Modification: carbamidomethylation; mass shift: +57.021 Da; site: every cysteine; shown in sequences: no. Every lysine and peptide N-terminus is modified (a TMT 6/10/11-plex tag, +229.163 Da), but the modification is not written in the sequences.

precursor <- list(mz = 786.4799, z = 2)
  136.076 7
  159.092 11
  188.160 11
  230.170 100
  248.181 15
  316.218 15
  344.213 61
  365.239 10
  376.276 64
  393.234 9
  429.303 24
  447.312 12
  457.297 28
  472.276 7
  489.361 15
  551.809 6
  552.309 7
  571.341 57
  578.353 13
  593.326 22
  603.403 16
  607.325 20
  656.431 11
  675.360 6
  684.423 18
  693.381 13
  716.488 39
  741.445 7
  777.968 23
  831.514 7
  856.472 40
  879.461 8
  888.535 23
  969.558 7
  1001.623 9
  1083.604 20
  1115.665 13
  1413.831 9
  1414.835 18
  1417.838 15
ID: NINIGDLNIK (99%)
Chemical formula: C64[13C]8H124N16[15N]2O20 | Error: +0.3 ppm | Explained intensity: 73% | Bond coverage: 9 of 9 | Observed mass: 1570.945 Da
Fragment assignments:
- intact tag, 230.170
- a1, 316.218
- b1, 344.213
- y1, 376.276
- a2, 429.303
- b2, 457.297
- y2, 489.361
- b3, 571.341
- y3, 603.403
- a4, 656.431
- b4, 684.423
- y4, 716.488
- b5, 741.445
- parent-NH3(2+), 777.968
- y5, 831.514
- b6, 856.472
- y6, 888.535
- b7, 969.558
- y7, 1001.623
- b8, 1083.604
- y8, 1115.665

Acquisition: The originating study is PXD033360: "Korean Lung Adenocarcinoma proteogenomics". Organism(s): Homo sapiens. The sample: material: lung tissue; clinical group: never-smoker lung adenocarcinoma without EGFR or ALK alteration; extract: tryptic peptides, high-pH reversed-phase fraction, global proteome; fraction: 13. Cleaved with trypsin. Measured on Q Exactive (HCD).